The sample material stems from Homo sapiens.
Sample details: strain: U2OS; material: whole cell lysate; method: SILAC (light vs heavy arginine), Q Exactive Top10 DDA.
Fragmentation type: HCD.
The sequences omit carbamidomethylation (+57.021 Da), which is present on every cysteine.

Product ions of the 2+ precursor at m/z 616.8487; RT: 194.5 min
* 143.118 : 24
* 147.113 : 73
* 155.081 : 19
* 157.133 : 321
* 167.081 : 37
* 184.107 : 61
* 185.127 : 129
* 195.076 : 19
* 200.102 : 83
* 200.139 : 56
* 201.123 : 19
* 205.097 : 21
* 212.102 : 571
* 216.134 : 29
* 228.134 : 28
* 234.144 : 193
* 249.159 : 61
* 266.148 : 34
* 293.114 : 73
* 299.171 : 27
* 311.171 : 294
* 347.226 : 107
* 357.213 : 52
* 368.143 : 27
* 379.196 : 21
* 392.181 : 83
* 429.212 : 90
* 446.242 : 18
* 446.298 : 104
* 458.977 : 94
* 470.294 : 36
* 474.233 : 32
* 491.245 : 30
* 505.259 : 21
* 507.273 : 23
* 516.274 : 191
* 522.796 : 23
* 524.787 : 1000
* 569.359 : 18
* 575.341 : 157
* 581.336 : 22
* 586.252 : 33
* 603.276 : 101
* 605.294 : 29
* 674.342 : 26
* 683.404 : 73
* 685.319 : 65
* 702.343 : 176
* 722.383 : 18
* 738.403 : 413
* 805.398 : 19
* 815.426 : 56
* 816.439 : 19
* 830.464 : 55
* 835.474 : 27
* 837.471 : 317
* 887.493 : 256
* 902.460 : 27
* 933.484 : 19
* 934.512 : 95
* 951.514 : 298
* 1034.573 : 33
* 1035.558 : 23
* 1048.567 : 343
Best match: ALPNVYEVISK
Estimated probability: 99%
Elemental formula: C57H93N13O17; Precursor error: +1.3 ppm; Matched intensity: 75%; Protein: DNA replication licensing factor MCM5 (MCM5, P33992); Protein's organism: Homo sapiens; Neutral mass: 1231.683 Da; Order not fixed by the main ion series: A1-L2
Fragment ions: 147.113: y1, 234.144: y2, 347.226: y3, 446.298: y4, 575.341: y5, 738.403: y6, 837.471: y7, 951.514: y8, 1048.567: y9, 524.787: y9²⁺, 185.127: b2, 216.134: y2-H2O, 516.274: y9-NH3²⁺, 379.196: b4-NH3, 157.133: a2, 184.107: internal-PN-CO, 201.123: internal-IS, 212.102: internal-PN, 293.114: internal-YE, 311.171: internal-PNV, 392.181: internal-VYE, 474.233: internal-PNVY, 603.276: internal-PNVYE, 702.343: internal-PNVYEV